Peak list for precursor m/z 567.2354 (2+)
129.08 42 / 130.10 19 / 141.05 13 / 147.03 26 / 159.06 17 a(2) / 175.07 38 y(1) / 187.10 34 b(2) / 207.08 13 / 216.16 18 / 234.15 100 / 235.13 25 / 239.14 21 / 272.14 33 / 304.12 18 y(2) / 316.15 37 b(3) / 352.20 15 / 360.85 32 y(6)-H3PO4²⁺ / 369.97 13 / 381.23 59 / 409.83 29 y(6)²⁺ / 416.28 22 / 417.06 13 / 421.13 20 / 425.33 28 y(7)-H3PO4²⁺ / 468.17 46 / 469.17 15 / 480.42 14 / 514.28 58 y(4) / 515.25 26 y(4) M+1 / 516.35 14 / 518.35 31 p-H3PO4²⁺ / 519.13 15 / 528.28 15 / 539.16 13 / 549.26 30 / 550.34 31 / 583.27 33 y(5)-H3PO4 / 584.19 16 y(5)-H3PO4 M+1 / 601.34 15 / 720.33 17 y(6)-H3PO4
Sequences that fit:
- GEEHS(ph)PLER	0.99
Modified residues: phosphorylation on S5
Error: +1.1 ppm
Matched intensity: 39%
Protein match: Voltage-dependent L-type calcium channel subunit beta-3 (Cacnb3, P54287)
Location: 389-397
Observed mass: 1132.456 Da
Residues whose order the peaks leave open: G1-E2, H4-S5, P6-L7

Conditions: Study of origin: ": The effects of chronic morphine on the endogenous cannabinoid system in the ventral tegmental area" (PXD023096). The sample originates from Rattus norvegicus. Recorded for this sample: strain: Sprague Dawley; material: ventral tegmental area tissue; extract: RIPA lysate, SDS-PAGE in-gel trypsin digest. MS used: Orbitrap Fusion Lumos. MS2 resolution: low (0.5 m/z tolerance).